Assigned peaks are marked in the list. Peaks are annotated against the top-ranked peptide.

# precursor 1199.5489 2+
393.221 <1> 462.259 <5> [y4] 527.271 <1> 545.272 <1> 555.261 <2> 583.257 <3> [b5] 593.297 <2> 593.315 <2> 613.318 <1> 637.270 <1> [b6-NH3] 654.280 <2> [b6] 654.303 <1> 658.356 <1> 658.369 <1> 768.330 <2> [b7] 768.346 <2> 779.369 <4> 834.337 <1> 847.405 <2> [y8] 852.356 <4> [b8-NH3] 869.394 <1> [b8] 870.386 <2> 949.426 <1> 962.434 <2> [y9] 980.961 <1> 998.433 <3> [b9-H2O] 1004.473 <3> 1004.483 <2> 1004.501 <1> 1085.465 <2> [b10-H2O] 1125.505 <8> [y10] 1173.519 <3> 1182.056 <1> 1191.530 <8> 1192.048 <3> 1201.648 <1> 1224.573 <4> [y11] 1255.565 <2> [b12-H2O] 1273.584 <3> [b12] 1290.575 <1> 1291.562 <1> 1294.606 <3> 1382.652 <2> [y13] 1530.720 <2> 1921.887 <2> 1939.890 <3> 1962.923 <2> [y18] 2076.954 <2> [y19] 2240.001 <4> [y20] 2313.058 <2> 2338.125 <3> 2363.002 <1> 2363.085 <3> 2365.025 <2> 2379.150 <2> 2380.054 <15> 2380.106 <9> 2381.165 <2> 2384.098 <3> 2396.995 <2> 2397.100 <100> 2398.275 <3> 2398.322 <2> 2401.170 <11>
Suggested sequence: SAYNFANTFSAVYDDGNVSDIK
Estimated confidence: very high, 99%
Mods: none
Formula: C106H152N26O38
Precursor mass error: +3.0 ppm
Backbone bonds with an ion: 13 of 21
Measured neutral mass: 2397.083 Da
Stretches of unproven order: S1-A2, S10-A11, D15-V18, S19-K22

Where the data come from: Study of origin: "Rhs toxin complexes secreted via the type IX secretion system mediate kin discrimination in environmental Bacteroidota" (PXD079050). Sample species: Chryseobacterium nematophagum. The sample: material: culture supernatant (secreted proteins); time: overnight culture; extract: TCA precipitation. The digesting enzyme was trypsin. Instrument | timsTOF HT.